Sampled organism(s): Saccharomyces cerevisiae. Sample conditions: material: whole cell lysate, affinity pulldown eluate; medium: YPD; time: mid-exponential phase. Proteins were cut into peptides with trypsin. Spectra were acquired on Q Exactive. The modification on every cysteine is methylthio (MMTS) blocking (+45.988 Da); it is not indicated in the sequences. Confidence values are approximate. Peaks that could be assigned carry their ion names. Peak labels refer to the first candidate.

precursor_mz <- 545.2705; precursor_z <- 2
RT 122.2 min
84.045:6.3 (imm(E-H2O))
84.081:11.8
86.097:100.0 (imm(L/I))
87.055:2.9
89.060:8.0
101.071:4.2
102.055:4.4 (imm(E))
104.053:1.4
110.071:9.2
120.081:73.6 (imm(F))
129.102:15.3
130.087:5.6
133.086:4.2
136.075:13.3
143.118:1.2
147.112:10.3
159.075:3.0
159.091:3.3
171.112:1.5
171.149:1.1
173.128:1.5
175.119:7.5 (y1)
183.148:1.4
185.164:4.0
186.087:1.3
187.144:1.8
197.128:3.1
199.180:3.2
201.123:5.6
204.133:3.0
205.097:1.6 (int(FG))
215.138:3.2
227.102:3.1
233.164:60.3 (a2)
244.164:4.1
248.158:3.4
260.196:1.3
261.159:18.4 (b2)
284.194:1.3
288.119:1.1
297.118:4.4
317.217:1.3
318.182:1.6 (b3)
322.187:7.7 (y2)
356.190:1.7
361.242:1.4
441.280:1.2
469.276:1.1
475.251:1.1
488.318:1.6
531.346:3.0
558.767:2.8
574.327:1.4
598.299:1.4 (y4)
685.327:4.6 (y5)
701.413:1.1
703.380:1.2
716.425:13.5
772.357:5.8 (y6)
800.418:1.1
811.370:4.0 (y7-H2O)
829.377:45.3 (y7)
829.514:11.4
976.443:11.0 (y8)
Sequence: LFGSSFEFR - 99%
Modified residues: none | Elemental formula: C52H72N12O14 | Explained intensity: 65% | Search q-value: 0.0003 | Measured neutral mass: 1088.526 Da | Order not shown by the fragments: F6-E7